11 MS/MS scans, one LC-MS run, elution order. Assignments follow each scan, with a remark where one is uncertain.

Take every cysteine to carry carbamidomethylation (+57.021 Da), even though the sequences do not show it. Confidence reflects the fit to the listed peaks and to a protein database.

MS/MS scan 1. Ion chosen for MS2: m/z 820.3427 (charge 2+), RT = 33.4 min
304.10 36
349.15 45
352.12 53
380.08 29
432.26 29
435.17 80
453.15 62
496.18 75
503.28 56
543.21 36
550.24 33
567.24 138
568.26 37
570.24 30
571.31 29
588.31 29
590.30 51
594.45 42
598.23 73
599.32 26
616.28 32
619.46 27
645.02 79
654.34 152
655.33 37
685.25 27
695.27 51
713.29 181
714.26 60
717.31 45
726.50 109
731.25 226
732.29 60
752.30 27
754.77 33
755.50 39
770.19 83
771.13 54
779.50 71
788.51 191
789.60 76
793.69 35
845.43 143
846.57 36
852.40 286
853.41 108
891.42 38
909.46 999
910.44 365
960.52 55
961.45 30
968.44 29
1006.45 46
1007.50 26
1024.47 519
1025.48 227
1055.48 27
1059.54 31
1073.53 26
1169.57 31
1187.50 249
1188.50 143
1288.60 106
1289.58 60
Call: MGYTYN(+0.98)GPTSAM(+15.99)SSR - 99%
Fragment ions:
ion	m/z
y(3)	349.15
b(3)	352.12
b(4)-H2O	435.17
b(4)	453.15
y(4)	496.18
y(5)-NH3	550.24
y(5)	567.24
y(5) iso1	568.26
a(5)	588.31
b(5)-H2O	598.23
b(5)-H2O iso1	599.32
b(5)	616.28
y(6)	654.34
y(6) iso1	655.33
b(6)-H2O	713.29
y(13) 2+	726.50
b(6)	731.25
b(6) iso1	732.29
b(7)-H2O	770.19
b(7)-H2O iso1	771.13
y(8)	852.40
y(8) iso1	853.41
y(9)-H2O	891.42
y(9)	909.46
y(9) iso1	910.44
b(9)-H2O	968.44
y(10)-H2O	1006.45
y(10)	1024.47
y(10) iso1	1025.48
b(10)-H2O	1055.48
b(10)	1073.53
y(11)-H2O	1169.57
y(11)	1187.50
y(11) iso1	1188.50
y(12)	1288.60
y(12) iso1	1289.58

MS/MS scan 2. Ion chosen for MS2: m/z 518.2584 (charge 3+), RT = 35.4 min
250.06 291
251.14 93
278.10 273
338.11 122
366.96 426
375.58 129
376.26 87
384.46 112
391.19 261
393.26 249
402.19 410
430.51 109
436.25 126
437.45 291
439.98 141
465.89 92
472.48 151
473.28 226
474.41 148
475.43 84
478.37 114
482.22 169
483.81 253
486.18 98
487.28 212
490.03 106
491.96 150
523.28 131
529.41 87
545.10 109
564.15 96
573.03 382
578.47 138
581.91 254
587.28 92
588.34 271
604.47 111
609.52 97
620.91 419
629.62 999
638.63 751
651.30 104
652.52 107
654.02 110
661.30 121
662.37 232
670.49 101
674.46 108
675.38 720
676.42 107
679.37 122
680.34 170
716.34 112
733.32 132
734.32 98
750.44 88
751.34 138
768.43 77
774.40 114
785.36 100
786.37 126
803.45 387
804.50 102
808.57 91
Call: NYISNSAQSN(+0.98)GAVVK - 98%
Fragment ions:
ion	m/z
b(2)	278.10
y(7) 2+	338.11
b(7)-H2O 2+	366.96
b(3)	391.19
y(8) 2+	402.19
y(5)	473.28
y(12) 2+	581.91
y(6)	588.34
y(13) 2+	638.63
b(6)-H2O	661.30
y(7)	675.38
y(7) iso1	676.42
b(6)	679.37
b(7)	750.44
y(8)	803.45
y(8) iso1	804.50

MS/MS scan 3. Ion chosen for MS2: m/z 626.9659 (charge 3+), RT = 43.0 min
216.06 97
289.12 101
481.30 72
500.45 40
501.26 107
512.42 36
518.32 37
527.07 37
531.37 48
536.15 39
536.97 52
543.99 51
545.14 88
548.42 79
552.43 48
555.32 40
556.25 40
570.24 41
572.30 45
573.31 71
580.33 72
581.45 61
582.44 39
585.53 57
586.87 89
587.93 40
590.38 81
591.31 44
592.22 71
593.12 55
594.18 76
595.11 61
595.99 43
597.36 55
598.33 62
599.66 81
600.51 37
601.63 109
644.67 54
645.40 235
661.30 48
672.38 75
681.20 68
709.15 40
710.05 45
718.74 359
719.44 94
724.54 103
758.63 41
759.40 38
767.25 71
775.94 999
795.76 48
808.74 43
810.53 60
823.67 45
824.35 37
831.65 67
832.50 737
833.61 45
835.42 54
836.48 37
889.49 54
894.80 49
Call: TNINFSLQGKDCPN(+0.98)NR - 85% or TNINFSLQGKDCPNN(+0.98)R - 10%
Positional isomers that this scan does not fully resolve.
Fragment ions for the leading candidate:
ion	m/z
b(2)	216.06
y(2)	289.12
y(4)	501.26
y(9) 2+	545.14
b(5)	590.38
y(10) 2+	601.63
y(11) 2+	645.40
y(5)	661.30
y(12) 2+	718.74
y(13) 2+	775.94
y(14) 2+	832.50

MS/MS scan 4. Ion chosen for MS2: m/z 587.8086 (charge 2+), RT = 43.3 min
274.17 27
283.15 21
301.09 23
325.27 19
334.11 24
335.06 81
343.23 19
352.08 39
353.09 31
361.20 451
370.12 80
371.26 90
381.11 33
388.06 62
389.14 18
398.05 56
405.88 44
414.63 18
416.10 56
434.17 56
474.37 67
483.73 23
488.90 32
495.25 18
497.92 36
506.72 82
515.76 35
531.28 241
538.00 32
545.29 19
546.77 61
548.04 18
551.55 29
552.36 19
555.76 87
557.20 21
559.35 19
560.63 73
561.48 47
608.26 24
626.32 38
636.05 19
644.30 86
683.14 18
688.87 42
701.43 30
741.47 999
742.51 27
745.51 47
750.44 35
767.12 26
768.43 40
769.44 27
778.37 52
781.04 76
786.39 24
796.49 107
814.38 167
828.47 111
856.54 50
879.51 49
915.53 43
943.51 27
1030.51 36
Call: GSSSS(+27.99)PLGISVR - 35% or GSS(+27.99)SSPLGISVR - 30% or GSSS(+27.99)SPLGISVR - 20%
Positional isomers that this scan does not fully resolve.
Fragment ions for the leading candidate:
ion	m/z
y(2)	274.17
b(4)-H2O	301.09
y(3)	361.20
y(7) 2+	371.26
b(5)-H2O	416.10
b(5)	434.17
y(4)	474.37
y(10)-H2O 2+	506.72
y(10) 2+	515.76
y(5) or b(6)	531.28
b(7)	644.30
b(8)	701.43
y(7)	741.47
y(7) iso1	742.51
a(9)	786.39
b(9)-H2O	796.49
b(9)	814.38
y(8)	856.54
y(9)	943.51
y(10)	1030.51

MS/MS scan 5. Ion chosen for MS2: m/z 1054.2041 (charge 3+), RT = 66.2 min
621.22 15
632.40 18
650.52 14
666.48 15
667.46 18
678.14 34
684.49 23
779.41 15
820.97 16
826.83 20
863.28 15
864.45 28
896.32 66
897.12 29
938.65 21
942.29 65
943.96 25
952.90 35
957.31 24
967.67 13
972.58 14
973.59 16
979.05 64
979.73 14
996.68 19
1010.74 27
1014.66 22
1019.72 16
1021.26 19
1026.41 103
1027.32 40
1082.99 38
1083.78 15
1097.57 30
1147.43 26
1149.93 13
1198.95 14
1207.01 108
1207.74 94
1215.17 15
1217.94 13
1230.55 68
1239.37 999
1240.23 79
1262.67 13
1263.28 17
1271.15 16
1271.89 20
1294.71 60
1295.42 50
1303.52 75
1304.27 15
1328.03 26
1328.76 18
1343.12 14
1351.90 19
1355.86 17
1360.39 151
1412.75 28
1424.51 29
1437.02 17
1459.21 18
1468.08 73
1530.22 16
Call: LLSQNQPSQIFLSM(+15.99)SDNFRPVQPLN(+0.98)NR - 45% or LLSQNQPSQIFLSM(+15.99)SDNFRPVQPLNN(+0.98)R - 30% or LLSQNQPSQIFLSM(+15.99)SDNFRPVQ(+0.98)PLNNR - 15% or LLSQNQPSQIFLSM(+15.99)SDN(+0.98)FRPVQPLNNR - 5%
Positional isomers that this scan does not fully resolve.
Fragment ions for the leading candidate:
ion	m/z
b(6)	684.49
y(15) 2+	896.32
y(8)	938.65
y(16) 2+	952.90
y(25) 3+	979.05
y(17) 2+	1026.41
y(18) 2+	1082.99
y(21) 2+	1239.37
y(23) 2+	1360.39
y(24) 2+	1424.51

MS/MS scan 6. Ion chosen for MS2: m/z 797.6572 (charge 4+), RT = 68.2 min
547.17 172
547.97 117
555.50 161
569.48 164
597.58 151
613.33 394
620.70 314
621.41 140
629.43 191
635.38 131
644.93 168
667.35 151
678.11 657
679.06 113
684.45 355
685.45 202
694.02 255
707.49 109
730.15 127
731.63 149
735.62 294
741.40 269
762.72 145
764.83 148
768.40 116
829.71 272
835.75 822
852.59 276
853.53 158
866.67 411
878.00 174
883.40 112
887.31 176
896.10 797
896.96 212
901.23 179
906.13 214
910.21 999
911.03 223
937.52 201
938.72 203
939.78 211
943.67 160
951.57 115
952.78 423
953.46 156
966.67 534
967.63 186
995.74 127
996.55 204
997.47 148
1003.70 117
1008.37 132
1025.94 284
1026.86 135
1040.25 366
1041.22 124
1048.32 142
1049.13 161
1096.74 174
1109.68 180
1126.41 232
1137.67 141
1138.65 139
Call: LLSQNQPSQIFLSM(+15.99)S(+27.99)DNFRPVQPLNNR - 50% or LLSQNQPSQIFLS(+27.99)M(+15.99)SDNFRPVQPLNNR - 35%
Positional isomers that this scan does not fully resolve.
Fragment ions for the leading candidate:
ion	m/z
y(5)	613.33
y(11) 2+	678.11
b(6)	684.45
b(6) iso1	685.45
y(6)	741.40
y(21) 3+	835.75
y(14) 2+	866.67
y(15) 2+	910.21
y(8)	937.52
y(16) 2+	966.67
b(9)	996.55
b(9) iso1	997.47
y(17) 2+	1040.25
y(18) 2+	1096.74
b(10)	1109.68
b(19) 2+	1126.41

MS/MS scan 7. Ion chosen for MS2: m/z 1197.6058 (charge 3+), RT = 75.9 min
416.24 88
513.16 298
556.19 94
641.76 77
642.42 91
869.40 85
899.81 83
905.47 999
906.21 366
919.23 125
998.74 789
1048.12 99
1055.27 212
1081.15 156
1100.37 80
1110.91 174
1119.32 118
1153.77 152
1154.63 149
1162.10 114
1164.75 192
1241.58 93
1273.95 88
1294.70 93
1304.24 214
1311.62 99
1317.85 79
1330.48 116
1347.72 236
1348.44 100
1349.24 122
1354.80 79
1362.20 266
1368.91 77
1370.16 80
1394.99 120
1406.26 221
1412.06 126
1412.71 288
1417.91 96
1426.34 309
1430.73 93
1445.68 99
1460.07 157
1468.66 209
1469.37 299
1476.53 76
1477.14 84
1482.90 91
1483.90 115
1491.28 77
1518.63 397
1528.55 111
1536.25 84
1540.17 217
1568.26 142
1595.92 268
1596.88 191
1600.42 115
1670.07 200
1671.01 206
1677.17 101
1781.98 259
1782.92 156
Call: (+27.99)-TAGAQVVLTDQELQLWPSDLDKPSASEGLPPGSR - 50% or T(+27.99)AGAQVVLTDQELQLWPSDLDKPSASEGLPPGSR - 25%
Positional isomers that this scan does not fully resolve.
Fragment ions for the leading candidate:
ion	m/z
y(4)	416.24
y(5)	513.16
b(6)	556.19
y(13) 2+	641.76
b(9)	869.40
y(18) 2+	905.47
y(19) 2+	998.74
y(20) 2+	1055.27
y(21) 2+	1119.32
b(12)	1241.58
y(24) 2+	1304.24
b(24) 2+	1311.62
b(13)	1354.80
y(26) 2+	1412.06
y(27) 2+	1468.66
b(14)	1482.90
y(28) 2+	1518.63
b(29) 2+	1540.17
y(29) 2+	1568.26
b(15)	1595.92
b(15) iso1	1596.88
b(16)	1781.98
b(16) iso1	1782.92

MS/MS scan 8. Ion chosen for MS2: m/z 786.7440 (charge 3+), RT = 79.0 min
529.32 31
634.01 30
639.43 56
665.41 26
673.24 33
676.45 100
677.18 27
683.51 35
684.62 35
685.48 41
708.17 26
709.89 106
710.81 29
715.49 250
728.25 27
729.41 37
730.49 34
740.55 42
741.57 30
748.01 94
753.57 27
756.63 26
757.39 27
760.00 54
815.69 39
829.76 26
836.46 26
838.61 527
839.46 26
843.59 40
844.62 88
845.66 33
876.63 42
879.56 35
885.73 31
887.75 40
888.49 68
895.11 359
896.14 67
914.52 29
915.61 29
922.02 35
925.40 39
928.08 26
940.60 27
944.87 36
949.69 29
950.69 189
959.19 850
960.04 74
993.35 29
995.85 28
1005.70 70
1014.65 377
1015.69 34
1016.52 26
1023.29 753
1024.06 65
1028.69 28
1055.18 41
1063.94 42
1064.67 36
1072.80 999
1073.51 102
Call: TLVQQLYT(+27.99)TLCIEQHQLNK - 45% or TLVQQLYTT(+27.99)LCIEQHQLNK - 45%
Positional isomers that this scan does not fully resolve.
Fragment ions for the leading candidate:
ion	m/z
y(5)	639.43
y(16)-H2O 3+	676.45
y(17) 3+	715.49
y(12)-H2O 2+	748.01
y(13) 2+	838.61
y(14) 2+	895.11
y(15) 2+	959.19
y(16) 2+	1023.29
y(17) 2+	1072.80

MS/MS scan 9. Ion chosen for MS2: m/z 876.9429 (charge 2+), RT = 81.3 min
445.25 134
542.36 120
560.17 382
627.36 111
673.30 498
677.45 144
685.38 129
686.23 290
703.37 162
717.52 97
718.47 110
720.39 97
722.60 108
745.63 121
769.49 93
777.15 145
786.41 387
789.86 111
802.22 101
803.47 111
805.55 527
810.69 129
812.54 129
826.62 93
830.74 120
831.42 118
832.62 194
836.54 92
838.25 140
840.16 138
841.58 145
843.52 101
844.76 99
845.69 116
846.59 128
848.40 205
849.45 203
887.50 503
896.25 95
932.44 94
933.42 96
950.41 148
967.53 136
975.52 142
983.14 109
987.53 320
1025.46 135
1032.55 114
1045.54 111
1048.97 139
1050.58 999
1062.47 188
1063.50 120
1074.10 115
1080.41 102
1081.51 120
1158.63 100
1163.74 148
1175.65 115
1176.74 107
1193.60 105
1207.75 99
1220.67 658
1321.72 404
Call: MNWTGLYTLLS(+27.99)GVNR - 90%
Fragment ions:
ion	m/z
y(4)	445.25
y(5)	560.17
y(6)	673.30
b(6)-H2O	685.38
b(6)-NH3	686.23
b(6)	703.37
y(7)	786.41
b(7)-H2O	848.40
y(8)	887.50
b(8)-NH3	950.41
b(8)	967.53
y(9)-H2O	1032.55
y(9)	1050.58
b(9)-H2O	1062.47
y(10)	1163.74
b(10)-H2O	1175.65
b(10)-H2O iso1	1176.74
b(10)	1193.60
y(11)	1220.67
y(12)	1321.72

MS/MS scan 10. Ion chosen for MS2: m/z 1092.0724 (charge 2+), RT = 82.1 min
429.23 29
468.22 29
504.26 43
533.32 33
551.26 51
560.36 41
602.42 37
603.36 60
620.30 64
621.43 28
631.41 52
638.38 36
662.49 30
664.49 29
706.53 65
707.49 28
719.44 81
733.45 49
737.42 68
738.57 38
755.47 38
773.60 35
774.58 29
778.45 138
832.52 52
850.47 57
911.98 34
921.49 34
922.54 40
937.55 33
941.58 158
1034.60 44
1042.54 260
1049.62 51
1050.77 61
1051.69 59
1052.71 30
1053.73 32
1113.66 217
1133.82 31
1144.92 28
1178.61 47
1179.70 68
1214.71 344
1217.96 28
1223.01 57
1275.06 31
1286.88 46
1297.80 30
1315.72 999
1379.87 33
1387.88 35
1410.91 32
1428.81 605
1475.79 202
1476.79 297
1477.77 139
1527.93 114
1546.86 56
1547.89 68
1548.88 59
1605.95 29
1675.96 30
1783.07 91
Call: VSTID(-18.01)GTVITTATYFANLWK - 45% or VSTIDGT(-18.01)VITTATYFANLWK - 25% or VS(-18.01)TIDGTVITTATYFANLWK - 5% or VST(-18.01)IDGTVITTATYFANLWK - 5%
Positional isomers that this scan does not fully resolve.
Fragment ions for the leading candidate:
ion	m/z
y(4)	560.36
y(5)	631.41
b(7)-H2O	638.38
b(8)-H2O	737.42
b(8)-H2O iso1	738.57
b(8)	755.47
y(6)	778.45
b(9)-H2O	850.47
y(7)	941.58
y(8)	1042.54
y(9)	1113.66
y(10)	1214.71
y(11)-H2O	1297.80
y(11)	1315.72
b(14)-H2O	1387.88
y(12)-H2O	1410.91
y(12)	1428.81
y(13)	1527.93
b(16)-H2O	1605.95
y(16)	1783.07

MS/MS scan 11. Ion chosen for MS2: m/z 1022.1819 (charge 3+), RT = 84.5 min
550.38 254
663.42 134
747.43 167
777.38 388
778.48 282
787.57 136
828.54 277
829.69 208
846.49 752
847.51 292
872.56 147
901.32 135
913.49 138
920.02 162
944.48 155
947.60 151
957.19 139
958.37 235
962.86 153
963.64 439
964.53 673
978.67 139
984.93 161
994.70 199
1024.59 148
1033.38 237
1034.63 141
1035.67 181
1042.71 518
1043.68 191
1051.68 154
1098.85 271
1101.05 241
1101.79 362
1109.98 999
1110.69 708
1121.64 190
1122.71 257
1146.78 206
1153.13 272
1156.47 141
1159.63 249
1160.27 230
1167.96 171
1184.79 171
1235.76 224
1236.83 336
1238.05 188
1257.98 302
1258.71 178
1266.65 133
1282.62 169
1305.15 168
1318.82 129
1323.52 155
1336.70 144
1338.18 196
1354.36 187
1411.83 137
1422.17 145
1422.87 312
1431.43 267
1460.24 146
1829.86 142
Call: EVVQGSFVPVPSFWGLVN(+0.98)SAWNLCSVGK - 60% or EVVQGSFVPVPSFWGLVNSAWN(+0.98)LCSVGK - 10%
Positional isomers that this scan does not fully resolve.
Fragment ions for the leading candidate:
ion	m/z
y(5)	550.38
y(6)	663.42
b(7)	747.43
y(7)	777.38
b(8)-H2O	828.54
b(8) or y(15) 2+	846.49
y(16) 2+	920.02
y(8) or y(17) 2+	963.64
b(10)-H2O	1024.59
b(10)	1042.71
b(10) iso1	1043.68
b(20) 2+	1051.68
y(20) 2+	1109.98
y(10)	1121.64
b(11)-NH3	1122.71
y(21) 2+	1159.63
y(11)	1236.83
b(23) 2+	1257.98
y(24) 2+	1305.15
y(12)-NH3	1318.82
b(24) 2+	1338.18
b(26) 2+	1431.43

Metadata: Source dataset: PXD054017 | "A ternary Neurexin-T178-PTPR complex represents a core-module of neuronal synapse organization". The study's record names Mus musculus and Rattus norvegicus. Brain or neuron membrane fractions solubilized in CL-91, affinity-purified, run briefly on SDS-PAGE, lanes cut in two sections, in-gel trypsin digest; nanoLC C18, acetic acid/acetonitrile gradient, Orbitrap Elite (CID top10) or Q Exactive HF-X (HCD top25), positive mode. Conditions of this sample: material: brain membrane fraction; treatment: affinity purification with anti-NRX1-3; method: Orbitrap Elite, CID top10. The protein sample was treated with trypsin for digestion. Fragmentation type: CID. Fragments were measured at unit resolution, so match them within 0.5 m/z.